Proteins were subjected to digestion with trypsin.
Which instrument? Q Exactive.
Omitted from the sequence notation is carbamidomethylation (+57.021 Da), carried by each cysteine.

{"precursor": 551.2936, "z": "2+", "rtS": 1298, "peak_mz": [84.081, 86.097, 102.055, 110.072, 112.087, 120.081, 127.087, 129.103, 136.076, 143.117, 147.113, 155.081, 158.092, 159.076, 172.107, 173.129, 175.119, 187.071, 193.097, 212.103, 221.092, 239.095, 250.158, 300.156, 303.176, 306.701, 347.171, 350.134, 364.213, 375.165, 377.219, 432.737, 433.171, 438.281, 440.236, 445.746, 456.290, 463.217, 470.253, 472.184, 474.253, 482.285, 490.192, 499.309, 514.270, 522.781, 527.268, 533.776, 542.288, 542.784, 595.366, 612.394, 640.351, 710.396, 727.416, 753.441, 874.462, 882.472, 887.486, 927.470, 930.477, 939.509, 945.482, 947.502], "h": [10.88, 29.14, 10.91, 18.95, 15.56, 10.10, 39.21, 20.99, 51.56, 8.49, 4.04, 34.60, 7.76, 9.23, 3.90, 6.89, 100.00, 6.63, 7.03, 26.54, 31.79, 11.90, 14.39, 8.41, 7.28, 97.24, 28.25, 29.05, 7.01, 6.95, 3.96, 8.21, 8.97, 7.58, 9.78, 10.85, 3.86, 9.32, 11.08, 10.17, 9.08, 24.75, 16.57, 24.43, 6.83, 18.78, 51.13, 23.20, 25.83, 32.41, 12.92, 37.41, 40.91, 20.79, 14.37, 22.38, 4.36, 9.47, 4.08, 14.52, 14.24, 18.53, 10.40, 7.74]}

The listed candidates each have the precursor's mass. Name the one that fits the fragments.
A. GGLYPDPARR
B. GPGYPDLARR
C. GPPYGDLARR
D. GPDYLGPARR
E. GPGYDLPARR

E

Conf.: 99%
Peak labels:
175.119 → y1+
306.701 → y5++
136.076 → imm(Y)
127.087 → a2+
612.394 → y5+
155.081 → b2+
542.784 → prec-NH3++
221.092 → GY internal
86.097 → imm(L/I)
347.171 → a4+
212.103 → b3+
542.288 → prec-H2O++
482.285 → y4-NH3+
499.309 → y4+
710.396 → y6-NH3+
522.781 → y9++
490.192 → b5+
112.087 → imm(R-NH3)
927.470 → b9+
727.416 → y6+
930.477 → y8-NH3+
595.366 → y5-NH3+
445.746 → y7++
472.184 → b5-H2O+
474.253 → y8++
433.171 → PGYD internal
158.092 → y1-NH3+
947.502 → y8+
438.281 → LPAR internal
193.097 → GY-CO internal
364.213 → y6++
375.165 → b4+
514.270 → y9-NH3++